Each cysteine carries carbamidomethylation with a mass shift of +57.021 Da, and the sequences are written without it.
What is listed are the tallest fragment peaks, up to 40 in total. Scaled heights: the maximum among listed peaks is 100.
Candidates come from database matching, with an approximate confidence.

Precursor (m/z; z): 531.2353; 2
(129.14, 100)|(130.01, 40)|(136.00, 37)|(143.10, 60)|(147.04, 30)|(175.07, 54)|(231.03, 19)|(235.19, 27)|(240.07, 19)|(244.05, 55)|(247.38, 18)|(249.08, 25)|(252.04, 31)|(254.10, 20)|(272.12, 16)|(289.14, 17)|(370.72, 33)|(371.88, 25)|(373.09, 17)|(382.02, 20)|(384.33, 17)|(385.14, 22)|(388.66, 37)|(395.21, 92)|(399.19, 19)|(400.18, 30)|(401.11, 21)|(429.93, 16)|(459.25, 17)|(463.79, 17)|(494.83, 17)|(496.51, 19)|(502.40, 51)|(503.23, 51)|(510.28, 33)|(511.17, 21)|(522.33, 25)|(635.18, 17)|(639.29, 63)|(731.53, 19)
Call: GLDHEDYGR (almost certain)
Modified residues: none
Molecular formula: C44H64N14O17
Monoisotopic mass: 1060.4574 Da
Precursor error: -1.3 ppm
Matched intensity: 32%
Bond coverage: 5 of 8
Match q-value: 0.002
Neutral mass: 1060.456 Da
Fragment ions: 395.21 -> y3 | 639.29 -> y5 | 143.10 -> a2 | 175.07 -> y1 | 136.00 -> immonium Y | 388.66 -> y6(2+) | 510.28 -> y4 | 522.33 -> precursor-18(2+)

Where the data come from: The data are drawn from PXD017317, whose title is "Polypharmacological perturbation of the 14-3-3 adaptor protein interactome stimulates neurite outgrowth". Sample source (organism): Rattus norvegicus. The study asks how semisynthetic fusicoccin-A derivatives, which promote neurite outgrowth, change the 14-3-3 protein interactome in neurons. Lysates of cultured rat cortical neurons were pulled down with GST-14-3-3 epsilon (wild type or the K49E binding mutant) in the presence of fusicoccin-A, FC-NCPC or ethanol vehicle, and the bound proteins were identified by LC-MS/MS. Conditions of this sample: material: cortical neuron lysate; time: 7 days in vitro; extract: GST-14-3-3 epsilon pull-down. Digestion of the proteins employed trypsin. Tandem mass spectra were obtained on Orbitrap Fusion. MS2 resolution: low (0.5 m/z tolerance).